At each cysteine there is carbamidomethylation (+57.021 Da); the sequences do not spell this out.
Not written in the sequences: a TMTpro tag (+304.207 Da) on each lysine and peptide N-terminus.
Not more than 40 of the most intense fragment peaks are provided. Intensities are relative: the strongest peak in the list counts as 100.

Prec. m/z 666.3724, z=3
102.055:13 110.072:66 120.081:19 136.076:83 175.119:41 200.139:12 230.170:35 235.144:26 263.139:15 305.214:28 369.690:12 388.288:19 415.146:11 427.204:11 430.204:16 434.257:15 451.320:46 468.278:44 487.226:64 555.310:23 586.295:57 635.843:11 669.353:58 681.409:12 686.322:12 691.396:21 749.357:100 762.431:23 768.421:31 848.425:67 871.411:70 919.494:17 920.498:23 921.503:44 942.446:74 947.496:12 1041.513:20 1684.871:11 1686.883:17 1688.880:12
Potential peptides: {"ELAEDRNALTEK": "90%"}
Precursor mass error: -6.6 ppm
Matched intensity: 9%
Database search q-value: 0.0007
Fragment ions: 102.055 is immonium E, 305.214 is tag ion, 434.257 is b1, 451.320 is y1, 681.409 is y3

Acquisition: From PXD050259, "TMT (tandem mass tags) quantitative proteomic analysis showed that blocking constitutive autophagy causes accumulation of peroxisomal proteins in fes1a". Taxon: Arabidopsis thaliana. The sample: material: seedlings; medium: MS solid medium. The digestion used trypsin. Acquisition: HCD on Q Exactive HF.